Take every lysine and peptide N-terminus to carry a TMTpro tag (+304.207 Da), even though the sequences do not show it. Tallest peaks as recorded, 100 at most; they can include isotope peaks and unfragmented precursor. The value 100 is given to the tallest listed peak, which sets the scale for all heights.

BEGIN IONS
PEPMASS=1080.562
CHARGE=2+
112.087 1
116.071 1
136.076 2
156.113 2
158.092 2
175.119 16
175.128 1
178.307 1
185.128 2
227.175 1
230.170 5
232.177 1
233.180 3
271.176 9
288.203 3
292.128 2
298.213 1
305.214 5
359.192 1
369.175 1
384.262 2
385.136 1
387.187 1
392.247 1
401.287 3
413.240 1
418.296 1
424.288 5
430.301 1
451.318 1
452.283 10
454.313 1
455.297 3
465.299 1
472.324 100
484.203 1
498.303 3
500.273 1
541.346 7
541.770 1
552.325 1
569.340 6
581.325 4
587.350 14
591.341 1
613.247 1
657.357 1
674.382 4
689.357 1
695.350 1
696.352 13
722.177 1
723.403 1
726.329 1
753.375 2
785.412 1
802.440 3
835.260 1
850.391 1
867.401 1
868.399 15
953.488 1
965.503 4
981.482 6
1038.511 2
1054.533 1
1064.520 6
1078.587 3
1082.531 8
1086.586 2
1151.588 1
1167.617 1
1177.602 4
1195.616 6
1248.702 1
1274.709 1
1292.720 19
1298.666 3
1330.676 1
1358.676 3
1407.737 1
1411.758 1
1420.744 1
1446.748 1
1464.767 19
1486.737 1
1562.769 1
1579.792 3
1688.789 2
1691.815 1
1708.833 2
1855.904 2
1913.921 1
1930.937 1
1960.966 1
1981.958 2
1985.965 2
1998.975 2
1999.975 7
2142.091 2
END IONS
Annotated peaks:
y1 +R	175.119
y2 +L	288.203
y3 +I	401.287
y4 +A	472.324
y5 +N[Deamidated]	587.350
y6 +S	674.382
y7 +Q	802.440
y8 +Y	965.503
y9 +L	1078.587
y11 +LT	1292.720
y12 +D	1407.737
y13 +G	1464.767
y14 +D	1579.792
y15 +E	1708.833
b1 +F	452.283
b2 +E	581.325
b3 +D	696.352
b4 +G	753.375
b5 +D	868.399
b6 +L	981.482
b7 +T	1082.531
b8 +L	1195.616
b9 +Y	1358.676
b10 +Q	1486.737
b12 +SN[Deamidated]	1688.789
y1-NH3	158.092
y2-NH3	271.176
y3-NH3	384.262
y4-H2O	454.313
y4-NH3	455.297
y6-NH3	657.357
y7-NH3	785.412
y11-H2O	1274.709
y13-H2O	1446.748
y14-NH3	1562.769
y15-NH3	1691.815
b5-H2O	850.391
b7-H2O	1064.520
b8-H2O	1177.602
b14-NH3	1855.904
a1	424.288
a6	953.488
a7	1054.533
a8	1167.617
a9	1330.676
internal AI	185.128
internal IL	227.175
internal YQ	292.128
internal AIL	298.213
internal GDLT	387.187
internal N[Deamidated]AIL	413.240
immonium R-NH3	112.087
immonium Y	136.076
whole tag	305.214
Candidate: FEDGDLTLYQSN[Deamidated]AILR
Estimated confidence: 99%
Other contenders: none
Molecular formula: C90[13C]7H151N21[15N]2O32
Matched intensity: 81%
Cleavages seen: 15 of 15
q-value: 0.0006
Observed mass: 2159.109 Da
Order not fixed by the main ion series: none

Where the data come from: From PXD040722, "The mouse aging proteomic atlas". Source species: Mus musculus. Conditions of this sample: strain: C57BL/6J; genotype: wild type; mixed in run: ages 6, 15, 24 and 30 months. The peptides result from digestion with trypsin. Run on Orbitrap Fusion Lumos.